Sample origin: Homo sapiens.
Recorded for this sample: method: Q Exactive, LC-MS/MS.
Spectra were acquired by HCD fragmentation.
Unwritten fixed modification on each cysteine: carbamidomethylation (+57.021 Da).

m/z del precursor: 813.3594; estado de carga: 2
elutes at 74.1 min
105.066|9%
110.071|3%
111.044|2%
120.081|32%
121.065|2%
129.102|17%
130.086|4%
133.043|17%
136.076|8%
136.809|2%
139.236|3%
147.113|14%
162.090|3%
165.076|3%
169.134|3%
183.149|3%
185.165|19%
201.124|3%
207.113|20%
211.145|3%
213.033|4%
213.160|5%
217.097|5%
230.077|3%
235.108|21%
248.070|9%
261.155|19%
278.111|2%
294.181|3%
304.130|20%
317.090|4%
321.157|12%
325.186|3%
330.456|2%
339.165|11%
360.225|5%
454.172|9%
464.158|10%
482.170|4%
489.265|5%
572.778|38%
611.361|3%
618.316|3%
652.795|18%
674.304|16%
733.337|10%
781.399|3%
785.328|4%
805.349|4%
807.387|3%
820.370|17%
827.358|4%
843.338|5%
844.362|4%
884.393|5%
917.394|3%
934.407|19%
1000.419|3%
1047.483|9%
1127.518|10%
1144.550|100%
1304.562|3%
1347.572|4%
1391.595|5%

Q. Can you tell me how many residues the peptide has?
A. 14 residues long.

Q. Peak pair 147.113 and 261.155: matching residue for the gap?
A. Taking the difference yields 114.042, in agreement with asparagine (N), residue mass 114.043.

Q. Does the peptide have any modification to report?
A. None.

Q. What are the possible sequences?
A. FSSCPLNSDEEVNK (99%)

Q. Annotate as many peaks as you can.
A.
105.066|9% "?"
110.071|3% "?"
111.044|2% "?"
120.081|32% "imm(F)"
121.065|2% "?"
129.102|17% "y(1)-H2O"
130.086|4% "y(1)-NH3"
133.043|17% "imm(C(cam))"
136.076|8% "?"
136.809|2% "?"
139.236|3% "?"
147.113|14% "y(1)"
162.090|3% "?"
165.076|3% "?"
169.134|3% "?"
183.149|3% "internal PL-CO"
185.165|19% "?"
201.124|3% "?"
207.113|20% "a(2)"
211.145|3% "internal PL"
213.033|4% "?"
213.160|5% "?"
217.097|5% "b(2)-H2O"
230.077|3% "?"
235.108|21% "b(2)"
248.070|9% "internal SC"
261.155|19% "y(2)"
278.111|2% "?"
294.181|3% "?"
304.130|20% "b(3)-H2O"
317.090|4% "?"
321.157|12% "?"
325.186|3% "internal PLN"
330.456|2% "?"
339.165|11% "?"
360.225|5% "y(3)"
454.172|9% "?"
464.158|10% "b(4)-H2O"
482.170|4% "b(4)"
489.265|5% "y(4)"
572.778|38% "y(10)++"
611.361|3% "?"
618.316|3% "y(5)"
652.795|18% "y(11)++"
674.304|16% "b(6)-H2O"
733.337|10% "y(6)"
781.399|3% "?"
785.328|4% "?"
805.349|4% "?"
807.387|3% "?"
820.370|17% "y(7)"
827.358|4% "?"
843.338|5% "?"
844.362|4% "?"
884.393|5% "?"
917.394|3% "y(8)-NH3"
934.407|19% "y(8)"
1000.419|3% "?"
1047.483|9% "y(9)"
1127.518|10% "y(10)-NH3"
1144.550|100% "y(10)"
1304.562|3% "y(11)"
1347.572|4% "b(12)-H2O"
1391.595|5% "y(12)"

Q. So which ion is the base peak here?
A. The peak at m/z 1144.550 is assigned to y(10), which represents the last 10 residues (PLNSDEEVNK), charge 1+.